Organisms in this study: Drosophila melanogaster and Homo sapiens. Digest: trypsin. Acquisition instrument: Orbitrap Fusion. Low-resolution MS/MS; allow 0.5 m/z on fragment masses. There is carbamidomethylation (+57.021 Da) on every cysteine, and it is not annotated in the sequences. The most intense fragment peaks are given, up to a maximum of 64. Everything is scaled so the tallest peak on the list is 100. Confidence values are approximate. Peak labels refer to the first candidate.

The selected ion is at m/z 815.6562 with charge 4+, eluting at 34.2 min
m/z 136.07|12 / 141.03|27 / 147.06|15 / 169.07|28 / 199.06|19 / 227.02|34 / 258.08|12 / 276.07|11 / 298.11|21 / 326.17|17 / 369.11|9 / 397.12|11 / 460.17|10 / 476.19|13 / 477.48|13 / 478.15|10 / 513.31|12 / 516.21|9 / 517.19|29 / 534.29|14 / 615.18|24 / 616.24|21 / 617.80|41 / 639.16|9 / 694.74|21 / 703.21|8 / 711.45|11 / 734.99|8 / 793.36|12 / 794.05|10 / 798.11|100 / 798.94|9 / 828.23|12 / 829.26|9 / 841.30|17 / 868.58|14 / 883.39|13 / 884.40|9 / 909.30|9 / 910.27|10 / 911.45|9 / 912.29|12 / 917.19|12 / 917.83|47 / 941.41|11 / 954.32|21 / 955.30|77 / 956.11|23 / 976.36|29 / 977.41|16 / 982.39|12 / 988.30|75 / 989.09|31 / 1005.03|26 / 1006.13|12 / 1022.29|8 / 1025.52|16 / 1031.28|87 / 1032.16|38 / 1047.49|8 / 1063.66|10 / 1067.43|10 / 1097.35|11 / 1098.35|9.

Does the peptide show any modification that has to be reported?
No, nothing to report.

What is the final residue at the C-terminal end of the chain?
Lysine (K).

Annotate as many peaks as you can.
147.06 [y1], 276.07 [y2], 476.19 [y4], 883.39 [y7], 982.39 [y8], 1097.35 [y9], 617.80 [y10 2+], 912.29 [y15 2+], 976.36 [y16 2+], 917.83 [y23 3+], 955.30 [y24 3+], 988.30 [y25 3+], 1031.28 [y26 3+], 1063.66 [y27 3+], 169.07 [b2], 298.11 [b3], 397.12 [b4], 1025.52 [b9], 513.31 [b9 2+], 258.08 [y2-H2O], 141.03 [a2], 136.07 [immonium Y], 1098.35 [y9 isotope]

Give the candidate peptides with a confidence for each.
APEVLFRPDLLGEECEGIHDVLMYSIEK [99%]

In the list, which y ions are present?
y1, y2, y4, y7, y8, y9, y10, y15, y16, y23, y24, y25, y26 and y27.

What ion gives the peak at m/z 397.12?
The m/z 397.12 peak is b4, meaning the first 4 residues (APEV), charge 1+.

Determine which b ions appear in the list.
b2, b3, b4 and b9.

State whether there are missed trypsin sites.
Count: 0.